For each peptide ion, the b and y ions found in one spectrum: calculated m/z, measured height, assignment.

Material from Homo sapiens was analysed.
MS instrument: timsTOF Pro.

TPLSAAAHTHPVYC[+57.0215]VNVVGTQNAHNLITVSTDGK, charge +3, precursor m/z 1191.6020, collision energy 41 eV
<pre>
420.209: 100 (y4)
507.241: 25 (y5)
612.335: 30 (b7)
707.357: 34 (y7)
959.486: 55 (b18^2)
987.501: 94 (b10)
1195.592: 12 (y22^2)
</pre>

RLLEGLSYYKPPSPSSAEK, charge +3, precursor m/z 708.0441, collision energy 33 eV
<pre>
383.277: 19 (b3)
450.227: 100 (y9^2)
466.764: 63 (b8^2)
512.319: 31 (b4)
514.275: 52 (y10^2)
569.341: 19 (b5)
618.309: 15 (y6)
660.869: 56 (b11^2)
682.425: 21 (b6)
705.341: 30 (y7)
709.396: 45 (b12^2)
769.457: 48 (b7)
802.394: 41 (y8)
888.470: 35 (b16^2)
899.447: 31 (y9)
932.520: 17 (b8)
988.510: 33 (b18^2)
1027.542: 15 (y10)
1095.583: 33 (b9)
1223.678: 31 (b10)
</pre>

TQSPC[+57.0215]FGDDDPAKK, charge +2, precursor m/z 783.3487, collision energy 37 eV
<pre>
230.114: 60 (b2)
275.208: 21 (y2)
317.146: 50 (b3)
346.245: 12 (y3)
414.198: 14 (b4)
443.298: 100 (y4)
558.325: 23 (y5)
574.229: 19 (b5)
673.352: 20 (y6)
721.297: 34 (b6)
788.378: 16 (y7)
845.400: 32 (y8)
992.468: 11 (y9)
1008.373: 23 (b9)
1123.400: 21 (b10)
1152.499: 4 (y10)
1249.552: 21 (y11)
1291.490: 4 (b12)
1336.584: 21 (y12)
</pre>

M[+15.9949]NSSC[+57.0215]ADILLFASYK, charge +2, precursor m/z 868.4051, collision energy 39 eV
<pre>
262.086: 80 (b2)
310.176: 61 (y2)
349.118: 83 (b3)
397.208: 100 (y3)
436.150: 51 (b4)
468.245: 90 (y4)
596.180: 28 (b5)
615.314: 78 (y5)
667.217: 25 (b6)
728.398: 61 (y6)
782.244: 66 (b7)
841.482: 68 (y7)
895.328: 36 (b8)
954.566: 24 (y8)
1008.412: 43 (b9)
1069.593: 65 (y9)
1121.497: 34 (b10)
1140.630: 61 (y10)
1300.661: 10 (y11)
1387.693: 19 (y12)
</pre>

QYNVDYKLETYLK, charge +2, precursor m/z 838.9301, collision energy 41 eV
<pre>
260.197: 51 (y2)
292.129: 60 (b2)
406.172: 100 (b3)
423.260: 75 (y3)
505.241: 33 (b4)
524.308: 34 (y4)
620.267: 42 (b5)
653.350: 35 (y5)
766.435: 73 (y6)
783.331: 61 (b6)
894.529: 11 (y7)
1024.510: 12 (b8)
1057.593: 94 (y8)
1172.620: 27 (y9)
1254.600: 16 (b10)
1271.688: 12 (y10)
1385.731: 45 (y11)
</pre>

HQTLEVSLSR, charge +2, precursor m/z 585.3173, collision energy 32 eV
<pre>
266.125: 56 (b2)
375.235: 41 (y3)
462.267: 46 (y4)
480.257: 65 (b4)
561.336: 65 (y5)
609.299: 22 (b5)
690.378: 53 (y6)
708.367: 69 (b6)
795.400: 39 (b7)
803.462: 29 (y7)
904.510: 100 (y8)
1032.568: 45 (y9)
</pre>

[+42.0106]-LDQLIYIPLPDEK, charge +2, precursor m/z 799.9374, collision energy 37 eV
<pre>
271.129: 12 (b2)
276.155: 16 (y2)
399.187: 100 (b3)
488.235: 70 (y4)
512.271: 80 (b4)
601.319: 11 (y5)
625.356: 49 (b5)
698.372: 77 (y6)
788.419: 20 (b6)
811.456: 36 (y7)
901.503: 14 (b7)
974.519: 58 (y8)
1087.603: 43 (y9)
1111.640: 3 (b9)
1200.688: 9 (y10)
1328.746: 8 (y11)
</pre>